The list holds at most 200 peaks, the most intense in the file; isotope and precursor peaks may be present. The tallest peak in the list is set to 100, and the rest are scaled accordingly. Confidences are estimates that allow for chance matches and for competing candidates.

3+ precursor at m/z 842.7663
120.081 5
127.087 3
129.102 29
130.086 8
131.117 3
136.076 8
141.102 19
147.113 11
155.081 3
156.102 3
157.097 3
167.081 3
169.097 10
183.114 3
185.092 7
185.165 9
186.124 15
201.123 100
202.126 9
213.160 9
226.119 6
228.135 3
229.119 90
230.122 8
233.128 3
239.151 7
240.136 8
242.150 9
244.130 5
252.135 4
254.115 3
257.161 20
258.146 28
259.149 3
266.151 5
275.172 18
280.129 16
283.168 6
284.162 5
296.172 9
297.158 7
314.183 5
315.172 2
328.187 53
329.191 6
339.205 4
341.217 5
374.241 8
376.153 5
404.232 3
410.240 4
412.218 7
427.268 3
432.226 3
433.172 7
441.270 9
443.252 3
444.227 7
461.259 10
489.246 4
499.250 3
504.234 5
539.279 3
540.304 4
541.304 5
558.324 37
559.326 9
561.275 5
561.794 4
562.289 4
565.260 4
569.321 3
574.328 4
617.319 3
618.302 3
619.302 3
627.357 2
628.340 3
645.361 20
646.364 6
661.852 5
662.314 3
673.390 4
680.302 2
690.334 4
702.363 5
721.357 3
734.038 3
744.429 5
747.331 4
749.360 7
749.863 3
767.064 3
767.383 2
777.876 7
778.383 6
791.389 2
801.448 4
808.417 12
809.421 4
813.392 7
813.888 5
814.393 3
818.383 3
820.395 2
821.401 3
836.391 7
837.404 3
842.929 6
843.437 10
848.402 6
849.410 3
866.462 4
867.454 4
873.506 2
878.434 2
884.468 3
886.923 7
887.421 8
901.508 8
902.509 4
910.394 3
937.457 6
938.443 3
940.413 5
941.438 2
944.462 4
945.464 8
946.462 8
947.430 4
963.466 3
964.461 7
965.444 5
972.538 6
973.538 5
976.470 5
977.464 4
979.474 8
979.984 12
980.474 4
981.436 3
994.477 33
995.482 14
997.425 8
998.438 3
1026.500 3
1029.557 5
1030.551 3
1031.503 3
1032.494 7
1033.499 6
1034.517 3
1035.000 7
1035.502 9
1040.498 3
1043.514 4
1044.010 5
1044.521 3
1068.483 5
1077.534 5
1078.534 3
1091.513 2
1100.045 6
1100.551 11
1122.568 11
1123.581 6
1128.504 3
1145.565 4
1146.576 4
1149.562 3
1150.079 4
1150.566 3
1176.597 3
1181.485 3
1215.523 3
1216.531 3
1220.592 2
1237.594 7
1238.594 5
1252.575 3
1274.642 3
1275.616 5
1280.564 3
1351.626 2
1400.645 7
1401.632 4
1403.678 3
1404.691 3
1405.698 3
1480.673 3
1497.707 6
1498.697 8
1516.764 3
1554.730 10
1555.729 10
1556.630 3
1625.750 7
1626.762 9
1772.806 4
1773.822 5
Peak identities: a2 = 201.123, b2 = 229.119, b3 = 328.187, y5 = 558.324, y9 = 994.477, y1-H2O = 129.102, y2-NH3 = 258.146, y2-H2O = 257.161, y6 = 645.361, y2 = 275.172, internal KG = 186.124, y9 13C = 995.482, y7 = 808.417, y17^2 13C = 979.984, y1 = 147.113, y19^2 13C = 1100.551, y10 = 1122.568, y14 = 1554.730, y14 13C = 1555.729, internal LQ = 242.150, y18-NH3^2 13C = 1035.502, y5 13C = 559.326, internal IV-CO = 185.165, y15 13C = 1626.762, a2 13C = 202.126, internal IV = 213.160, b4 = 441.270, y17^2 = 979.474, y1-NH3 = 130.086, y3 = 374.241, y16^2 13C = 887.421, b2 13C = 230.122, immonium Y = 136.076, y13 13C = 1498.697, b7 = 901.508, y15 = 1625.750, y14^2 = 777.876, y11 = 1237.594, internal PSVQ = 412.218, internal SP = 185.092, y16^2 = 886.923, y18-NH3^2 = 1035.000, y13^2 = 749.360, internal GPYD = 433.172, y12 = 1400.645, y15^2 = 813.392, b8 = 972.538, y10 13C = 1123.581, y13 = 1497.707, internal AGP = 226.119, y6 13C = 646.364, b3 13C = 329.191, y14^2 13C = 778.383, y8 = 937.457, y19^2 = 1100.045, y18^2 13C = 1044.010, y16 13C = 1773.822, b9 = 1029.557, y6-H2O^2 = 314.183, y15^2 13C = 813.888, y5-NH3 = 541.304, y11 13C = 1238.594, internal VLQ = 341.217, internal DK = 244.130, y9-H2O = 976.470, b8 13C = 973.538, immonium F = 120.081, y10^2 = 561.794, y18^2 = 1043.514, y16 = 1772.806, y5-H2O = 540.304, y7 13C = 809.421, b7 13C = 902.509, internal LQK[Carbamidomethyl]F = 574.328, y18^2 13C2 = 1044.521, y11^2 = 619.302, internal SP-H2O = 167.081, internal SP-CO = 157.097, y18-H2O^2 = 1034.517, internal GP = 155.081, y13^2 13C = 749.863, y2-NH3 13C = 259.149, b7-NH3 = 884.468, y15^2 13C2 = 814.393, y13-NH3 = 1480.673, y4-H2O = 443.252, internal GP-CO = 127.087, b5 = 569.321, y11-NH3 = 1220.592, y7-NH3 = 791.389
Peptide: DIVLQK[Carbamidomethyl]FAGPYDKGEYSPSVQK (good)
Elemental formula: C115H176N28O36
Calculated monoisotopic mass: 2525.2802 Da
Bonds covered: 19 of 21
From protein: Uricase (Uox, P25688)

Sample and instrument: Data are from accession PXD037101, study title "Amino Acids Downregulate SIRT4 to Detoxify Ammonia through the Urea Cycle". The sample was sourced from Mus musculus. Sample details: material: liver; extract: carbamyl-lysine peptide immunoenrichment. Protease for the digest: trypsin. Tandem mass spectra were obtained on Orbitrap Fusion Lumos by means of HCD fragmentation.